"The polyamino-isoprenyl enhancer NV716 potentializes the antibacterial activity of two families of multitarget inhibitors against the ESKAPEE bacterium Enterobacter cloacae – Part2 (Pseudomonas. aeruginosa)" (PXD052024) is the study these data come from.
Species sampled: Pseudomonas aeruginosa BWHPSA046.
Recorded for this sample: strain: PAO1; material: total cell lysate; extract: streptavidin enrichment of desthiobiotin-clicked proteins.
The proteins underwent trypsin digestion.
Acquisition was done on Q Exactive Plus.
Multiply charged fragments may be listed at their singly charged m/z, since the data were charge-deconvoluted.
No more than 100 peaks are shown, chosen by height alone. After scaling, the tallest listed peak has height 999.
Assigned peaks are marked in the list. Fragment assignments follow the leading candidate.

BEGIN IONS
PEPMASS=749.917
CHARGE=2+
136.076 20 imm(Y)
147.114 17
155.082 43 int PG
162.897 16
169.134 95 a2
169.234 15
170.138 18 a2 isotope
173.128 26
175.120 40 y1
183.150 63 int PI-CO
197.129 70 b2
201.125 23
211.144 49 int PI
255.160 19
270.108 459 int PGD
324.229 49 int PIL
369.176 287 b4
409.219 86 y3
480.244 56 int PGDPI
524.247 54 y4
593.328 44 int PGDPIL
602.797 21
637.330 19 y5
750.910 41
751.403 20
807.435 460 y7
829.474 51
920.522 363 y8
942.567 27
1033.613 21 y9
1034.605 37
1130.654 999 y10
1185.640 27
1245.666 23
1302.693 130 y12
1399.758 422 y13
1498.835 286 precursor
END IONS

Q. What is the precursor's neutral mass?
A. 1497.819 Da, which is the difference m/z − 1.00728 multiplied by 2.

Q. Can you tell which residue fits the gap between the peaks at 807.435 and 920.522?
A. It works out to 113.087, which fits leucine or isoleucine (L/I) (residue mass 113.084).

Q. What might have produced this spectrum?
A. VPGDPILGLLDAYR
Confidence in the match: 0.99

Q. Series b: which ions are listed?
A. b2 and b4.

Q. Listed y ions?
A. y1, y3, y4, y5, y7, y8, y9, y10, y12 and y13.

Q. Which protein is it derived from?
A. Aromatic-amino-acid aminotransferase (phhC, P43336), residues 10 to 23.

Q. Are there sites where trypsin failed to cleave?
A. Missed sites: 0.